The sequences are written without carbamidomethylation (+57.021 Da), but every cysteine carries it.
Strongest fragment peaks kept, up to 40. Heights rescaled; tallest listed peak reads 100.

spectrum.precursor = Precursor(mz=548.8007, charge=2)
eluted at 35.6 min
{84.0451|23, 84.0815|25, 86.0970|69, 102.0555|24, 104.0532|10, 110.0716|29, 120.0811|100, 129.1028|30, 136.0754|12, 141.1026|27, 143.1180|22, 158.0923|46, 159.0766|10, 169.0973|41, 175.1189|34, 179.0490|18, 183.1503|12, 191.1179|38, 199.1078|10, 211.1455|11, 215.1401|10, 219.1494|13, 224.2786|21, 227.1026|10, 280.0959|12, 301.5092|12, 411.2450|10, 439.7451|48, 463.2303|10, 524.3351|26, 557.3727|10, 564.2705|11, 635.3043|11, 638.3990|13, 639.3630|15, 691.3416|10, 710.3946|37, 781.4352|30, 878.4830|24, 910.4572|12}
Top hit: AFPAADIHVR - 0.99
Molecular formula: C50H77N15O13
Monoisotopic mass: 1095.5825 Da
Explained intensity: 61%
Bonds covered: 7 of 9
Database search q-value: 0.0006
Protein match: PhoH-like protein (OGH68_11515, A0ABY6I501)
Precursor neutral mass: 1095.587 Da
Residues the ladder does not order: A1-F2, H8-V9
Ion assignments: y1 (175.1189), y3 (411.2450), y4 (524.3351), y5 (639.3630), y6 (710.3946), y7 (781.4352), y8 (878.4830), y8(2+) (439.7451), y1-NH3 (158.0923), a2 (191.1179), PA-CO internal (141.1026), PA internal (169.0973), imm(L/I) (86.0970), imm(H) (110.0716), imm(F) (120.0811)

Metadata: Sample origin: Streptomyces peucetius subsp. caesius. The proteins were cleaved with trypsin. MS instrument: Q Exactive HF | fragmentation: HCD.